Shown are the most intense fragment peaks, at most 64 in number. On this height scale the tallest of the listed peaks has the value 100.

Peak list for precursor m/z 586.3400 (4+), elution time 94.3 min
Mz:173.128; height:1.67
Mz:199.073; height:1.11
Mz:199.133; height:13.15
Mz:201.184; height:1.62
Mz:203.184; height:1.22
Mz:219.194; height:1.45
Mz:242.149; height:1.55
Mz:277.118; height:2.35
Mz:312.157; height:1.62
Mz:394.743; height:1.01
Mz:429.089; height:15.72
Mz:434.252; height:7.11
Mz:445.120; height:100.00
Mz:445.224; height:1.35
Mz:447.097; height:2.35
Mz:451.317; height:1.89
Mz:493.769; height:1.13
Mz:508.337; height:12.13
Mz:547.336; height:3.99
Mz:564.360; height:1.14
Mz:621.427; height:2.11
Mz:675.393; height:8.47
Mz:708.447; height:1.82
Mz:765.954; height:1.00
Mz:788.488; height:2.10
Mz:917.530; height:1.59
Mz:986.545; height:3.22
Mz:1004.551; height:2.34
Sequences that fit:
1. (+304.21)-ELQLESLLGAFESLGK(+304.21), confident, 99%
Modifications: an iTRAQ 8-plex tag on the N-terminus and an iTRAQ 8-plex tag on K16; Chemical formula: C92[13C]14H176N24[15N]2O32; Share of listed intensity explained: 25%; Backbone bonds with an ion: 10 of 15; Protein: Ecm29 proteasome adaptor and scaffold (Ecpas, A0A8I6A123)
Ion assignments:
y1 451.32
y2 508.34
y3 621.43
y4 708.45
b1 434.25
b2 547.34
b3 675.39
b4 788.49
b5 917.53
b6 1004.55
b6-H2O 986.55
int LGA 242.15

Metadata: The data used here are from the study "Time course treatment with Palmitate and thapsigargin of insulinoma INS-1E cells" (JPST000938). The sample under study is from Rattus rattus. Sample details: material: INS-1E insulinoma cells; strain: INS-1E. For digestion, trypsin was used. Data were collected with HCD fragmentation on LTQ Orbitrap Velos.